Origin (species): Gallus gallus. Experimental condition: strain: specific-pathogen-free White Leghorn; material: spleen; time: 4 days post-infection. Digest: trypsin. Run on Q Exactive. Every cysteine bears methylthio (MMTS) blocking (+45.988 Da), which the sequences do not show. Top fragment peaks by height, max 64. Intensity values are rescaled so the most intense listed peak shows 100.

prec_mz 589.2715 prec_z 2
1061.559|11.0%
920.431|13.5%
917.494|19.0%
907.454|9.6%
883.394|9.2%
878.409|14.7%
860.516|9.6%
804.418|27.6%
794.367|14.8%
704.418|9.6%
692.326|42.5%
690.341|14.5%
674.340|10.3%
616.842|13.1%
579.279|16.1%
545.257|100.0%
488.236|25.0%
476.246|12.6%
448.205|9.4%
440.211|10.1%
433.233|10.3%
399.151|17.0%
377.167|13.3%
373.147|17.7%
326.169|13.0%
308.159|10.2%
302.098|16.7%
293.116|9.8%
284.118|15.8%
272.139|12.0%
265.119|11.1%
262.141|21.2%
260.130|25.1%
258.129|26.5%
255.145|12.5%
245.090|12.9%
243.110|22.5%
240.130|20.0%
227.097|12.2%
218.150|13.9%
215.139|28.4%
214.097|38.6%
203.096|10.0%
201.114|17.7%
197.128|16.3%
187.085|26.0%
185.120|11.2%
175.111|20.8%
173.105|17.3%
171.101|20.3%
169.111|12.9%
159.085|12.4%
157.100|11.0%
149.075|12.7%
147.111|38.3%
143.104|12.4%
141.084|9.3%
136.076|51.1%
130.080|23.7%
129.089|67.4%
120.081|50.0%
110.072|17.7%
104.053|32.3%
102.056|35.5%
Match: AGEDLFPADDK
Reliability: secure, 99%
Elemental formula: C51H76N12O20
Theoretical neutral mass: 1176.5299 Da
Mass error: -1.2 ppm
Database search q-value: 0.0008
Neutral mass: 1176.528 Da
Peak labels:
  147.111 y1
  262.141 y2
  377.167 y3
  448.205 y4
  545.257 y5
  692.326 y6
  920.431 y8
  302.098 int GED
  399.151 int PADD
  102.056 Imm-E
  120.081 Imm-F